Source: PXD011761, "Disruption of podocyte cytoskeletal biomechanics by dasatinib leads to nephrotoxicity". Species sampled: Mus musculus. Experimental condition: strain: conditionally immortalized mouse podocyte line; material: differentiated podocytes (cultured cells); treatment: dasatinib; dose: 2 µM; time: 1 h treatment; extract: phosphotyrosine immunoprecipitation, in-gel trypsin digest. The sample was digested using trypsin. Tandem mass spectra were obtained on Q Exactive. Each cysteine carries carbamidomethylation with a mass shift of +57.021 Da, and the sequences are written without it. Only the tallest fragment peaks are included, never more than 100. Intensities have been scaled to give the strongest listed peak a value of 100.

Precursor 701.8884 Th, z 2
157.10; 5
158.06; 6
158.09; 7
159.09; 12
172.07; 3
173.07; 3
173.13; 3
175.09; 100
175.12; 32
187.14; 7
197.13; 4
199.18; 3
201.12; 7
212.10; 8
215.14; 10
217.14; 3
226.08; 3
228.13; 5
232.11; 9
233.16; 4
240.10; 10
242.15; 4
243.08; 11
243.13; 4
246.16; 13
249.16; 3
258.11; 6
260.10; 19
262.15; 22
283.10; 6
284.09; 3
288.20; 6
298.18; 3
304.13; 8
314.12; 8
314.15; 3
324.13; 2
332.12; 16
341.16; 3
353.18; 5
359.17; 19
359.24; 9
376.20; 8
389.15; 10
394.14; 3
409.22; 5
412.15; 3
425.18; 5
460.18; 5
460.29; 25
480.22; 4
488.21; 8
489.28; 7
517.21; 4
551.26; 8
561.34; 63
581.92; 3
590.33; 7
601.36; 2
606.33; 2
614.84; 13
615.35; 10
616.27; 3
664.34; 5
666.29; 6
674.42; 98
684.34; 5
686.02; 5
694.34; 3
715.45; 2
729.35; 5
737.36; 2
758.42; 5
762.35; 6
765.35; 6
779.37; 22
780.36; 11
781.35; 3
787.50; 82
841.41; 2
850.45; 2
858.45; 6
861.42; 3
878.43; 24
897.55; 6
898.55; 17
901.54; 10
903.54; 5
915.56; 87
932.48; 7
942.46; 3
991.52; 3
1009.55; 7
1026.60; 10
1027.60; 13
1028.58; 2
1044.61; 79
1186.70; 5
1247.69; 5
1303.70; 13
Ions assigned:
y1 175.12
y2 262.15
y6 674.42
y7 787.50
y8 901.54
b5 616.27
b6 729.35
y1-NH3 158.09
Candidate: FEQPNIVISLSR, probable
Elemental formula: C63H103N17O19
Theoretical neutral mass: 1401.7616 Da
Precursor error: +0.5 ppm
Intensity explained: 22%
Cleavages seen: 5 of 11
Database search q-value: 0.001
Protein: Lymphocyte antigen (Q31140)
Species: Mus musculus
Observed mass: 1401.762 Da
Order not shown by the fragments: F1-P4, V7-L10